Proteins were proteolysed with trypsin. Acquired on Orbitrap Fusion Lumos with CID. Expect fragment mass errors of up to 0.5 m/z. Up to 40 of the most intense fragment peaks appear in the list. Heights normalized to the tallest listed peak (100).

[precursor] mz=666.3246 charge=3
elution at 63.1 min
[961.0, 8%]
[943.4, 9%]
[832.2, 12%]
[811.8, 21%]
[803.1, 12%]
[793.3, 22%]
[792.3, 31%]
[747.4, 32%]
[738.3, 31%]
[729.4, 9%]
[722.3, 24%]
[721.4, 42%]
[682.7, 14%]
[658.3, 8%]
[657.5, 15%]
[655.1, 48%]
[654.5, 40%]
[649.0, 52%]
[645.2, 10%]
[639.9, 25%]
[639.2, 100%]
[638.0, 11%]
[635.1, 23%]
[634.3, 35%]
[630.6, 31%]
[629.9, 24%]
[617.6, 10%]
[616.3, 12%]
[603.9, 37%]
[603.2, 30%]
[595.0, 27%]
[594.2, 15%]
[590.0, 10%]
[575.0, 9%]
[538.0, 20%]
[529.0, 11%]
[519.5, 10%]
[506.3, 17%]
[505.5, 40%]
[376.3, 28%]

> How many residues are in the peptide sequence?
15 residues.

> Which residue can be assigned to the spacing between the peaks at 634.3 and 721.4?
Gap 87.1: serine (S), residue mass 87.0.

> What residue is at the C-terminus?
Lysine (K).

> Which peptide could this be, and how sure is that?
EHHLSEVQNMASEEK[+229.1629] (0.99)

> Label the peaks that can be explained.
y1 376.3
y2 505.5
y2+i 506.3
y7(2+) 519.5
b9(2+) 538.0
b10(2+) 603.2
y3-H2O 616.3
b11-H2O(2+) 629.9
y3 634.3
b11(2+) 639.2
b12(2+) 682.7
y4 721.4
y4+i 722.3
y5 792.3
b14(2+) 811.8
b7 832.2

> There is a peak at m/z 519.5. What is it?
The m/z 519.5 peak is y7(2+), meaning the last 7 residues (NMASEEK), charge 2+.